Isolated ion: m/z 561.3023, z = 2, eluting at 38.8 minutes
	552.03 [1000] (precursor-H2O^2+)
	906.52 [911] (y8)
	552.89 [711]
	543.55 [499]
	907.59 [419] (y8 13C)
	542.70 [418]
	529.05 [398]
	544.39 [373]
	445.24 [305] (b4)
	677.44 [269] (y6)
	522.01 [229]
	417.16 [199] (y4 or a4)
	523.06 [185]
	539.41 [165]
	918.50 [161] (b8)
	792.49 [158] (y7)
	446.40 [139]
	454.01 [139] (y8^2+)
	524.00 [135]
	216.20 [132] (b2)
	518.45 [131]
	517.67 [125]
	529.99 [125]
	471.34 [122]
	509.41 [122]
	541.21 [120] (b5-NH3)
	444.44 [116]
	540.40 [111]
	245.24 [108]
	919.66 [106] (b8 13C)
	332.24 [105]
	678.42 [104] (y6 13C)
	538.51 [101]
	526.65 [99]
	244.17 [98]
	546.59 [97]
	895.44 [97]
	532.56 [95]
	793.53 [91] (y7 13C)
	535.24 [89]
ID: SKNDLFNVGK
P(correct): 0.99
Runners-up: n/a
Elemental formula: C49H80N14O16 | Calculated monoisotopic mass: 1120.5877 Da | Precursor error: +2.1 ppm | Share of listed intensity explained: 45% | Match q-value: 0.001 | Protein: PilT/Pin/TRAM domain-containing protein (NCTC13307_05059, A0A381KQ75) | Location: 59-68 | Organism: Clostridioides difficile | Neutral mass: 1120.590 Da

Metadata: The biological material was derived from Clostridioides difficile 050-P50-2011. Digestion protease: trypsin. The spectra come from LTQ Orbitrap Elite, and fragmentation was by CID. Fragment masses are of low resolution, good to about 0.5 m/z.